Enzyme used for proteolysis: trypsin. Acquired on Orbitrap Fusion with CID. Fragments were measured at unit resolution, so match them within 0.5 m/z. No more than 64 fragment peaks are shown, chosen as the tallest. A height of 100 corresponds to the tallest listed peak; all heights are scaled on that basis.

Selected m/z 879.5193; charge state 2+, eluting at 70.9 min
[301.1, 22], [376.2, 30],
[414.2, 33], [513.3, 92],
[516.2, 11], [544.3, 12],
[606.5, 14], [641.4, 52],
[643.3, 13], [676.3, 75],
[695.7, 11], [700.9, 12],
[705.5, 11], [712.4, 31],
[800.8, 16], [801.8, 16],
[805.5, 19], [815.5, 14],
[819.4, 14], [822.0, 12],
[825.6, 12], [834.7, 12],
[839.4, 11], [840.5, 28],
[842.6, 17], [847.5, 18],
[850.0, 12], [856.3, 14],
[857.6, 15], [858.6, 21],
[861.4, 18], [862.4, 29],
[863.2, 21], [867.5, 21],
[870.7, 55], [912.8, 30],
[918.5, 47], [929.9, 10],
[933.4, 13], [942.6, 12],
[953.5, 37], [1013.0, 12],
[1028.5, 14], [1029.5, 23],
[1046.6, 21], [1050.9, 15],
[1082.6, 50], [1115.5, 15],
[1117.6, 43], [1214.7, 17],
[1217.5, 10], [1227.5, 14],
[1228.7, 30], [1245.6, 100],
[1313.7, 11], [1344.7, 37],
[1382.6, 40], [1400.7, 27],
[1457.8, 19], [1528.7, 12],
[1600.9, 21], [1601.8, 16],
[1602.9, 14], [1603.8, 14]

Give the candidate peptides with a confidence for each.
[+229.1629]-ALVQAQLEYHK[+229.1629] (99%)

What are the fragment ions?
b1 (301.1), y1 (376.2), b2 (414.2), y2 or b3 (513.3), b4 (641.4), y3 (676.3), b5 (712.4), y4 (805.5), b6 (840.5), precursor-H2O 2+ (870.7), y5 (918.5), b7 (953.5), y6-H2O (1028.5), y6 (1046.6), b8 (1082.6), y7 (1117.6), b9-H2O or y8-H2O (1227.5), y8 (1245.6), y9 (1344.7), b10 (1382.6), y10 (1457.8)

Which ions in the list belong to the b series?
b1, b2, b4, b5, b6, b7, b8 and b10.

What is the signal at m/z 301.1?
Peak m/z 301.1 -> b1: the first residue (A), charge 1+.